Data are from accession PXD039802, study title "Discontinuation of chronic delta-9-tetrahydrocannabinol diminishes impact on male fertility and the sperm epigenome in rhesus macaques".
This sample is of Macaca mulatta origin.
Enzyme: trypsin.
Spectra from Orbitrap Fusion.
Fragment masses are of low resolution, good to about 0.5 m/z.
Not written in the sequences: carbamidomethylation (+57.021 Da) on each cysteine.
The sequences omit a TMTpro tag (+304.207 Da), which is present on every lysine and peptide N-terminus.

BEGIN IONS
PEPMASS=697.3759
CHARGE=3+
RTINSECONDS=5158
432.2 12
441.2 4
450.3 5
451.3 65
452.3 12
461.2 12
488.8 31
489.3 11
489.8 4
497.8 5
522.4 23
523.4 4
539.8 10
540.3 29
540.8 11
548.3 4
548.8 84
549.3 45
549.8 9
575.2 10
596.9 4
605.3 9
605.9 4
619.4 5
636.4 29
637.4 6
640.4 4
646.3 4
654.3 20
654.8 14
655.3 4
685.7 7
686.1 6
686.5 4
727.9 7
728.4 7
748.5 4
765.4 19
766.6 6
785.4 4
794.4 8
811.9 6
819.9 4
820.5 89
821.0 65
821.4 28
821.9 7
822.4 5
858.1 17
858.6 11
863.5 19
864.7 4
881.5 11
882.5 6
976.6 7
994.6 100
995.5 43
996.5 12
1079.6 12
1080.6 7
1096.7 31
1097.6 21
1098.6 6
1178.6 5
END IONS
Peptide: TDCLSLPSFENAK
Chance of being right: 0.99
Modified residues: only the fixed ones; Calculated mass: 2089.1011 Da; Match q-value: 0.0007; Neutral mass: 2089.106 Da; Residues whose order the peaks leave open: T1-L4, P7-S8
Assigned peaks:
| m/z | ion |
|---|---|
| 451.3 | y1 |
| 522.4 | y2 |
| 636.4 | y3 |
| 765.4 | y4 |
| 1096.7 | y7 |
| 548.8 | y7^2+ |
| 605.3 | y8^2+ |
| 794.4 | b4 |
| 881.5 | b5 |
| 994.6 | b6 |
| 497.8 | b6^2+ |
| 1178.6 | b8 |
| 727.9 | b10^2+ |
| 820.5 | b12^2+ |
| 619.4 | y3-NH3 |
| 748.5 | y4-NH3 |
| 1079.6 | y7-NH3 |
| 539.8 | y7-H2O^2+ |
| 863.5 | b5-H2O |
| 488.8 | b6-H2O^2+ |
| 654.3 | b9-H2O^2+ |
| 452.3 | y1 M+1 |
| 523.4 | y2 M+1 |
| 637.4 | y3 M+1 |
| 766.6 | y4 M+1 |
| 864.7 | b5-H2O M+1 |
| 882.5 | b5 M+1 |
| 995.5 | b6 M+1 |
| 1080.6 | y7-NH3 M+1 |
| 1097.6 | y7 M+1 |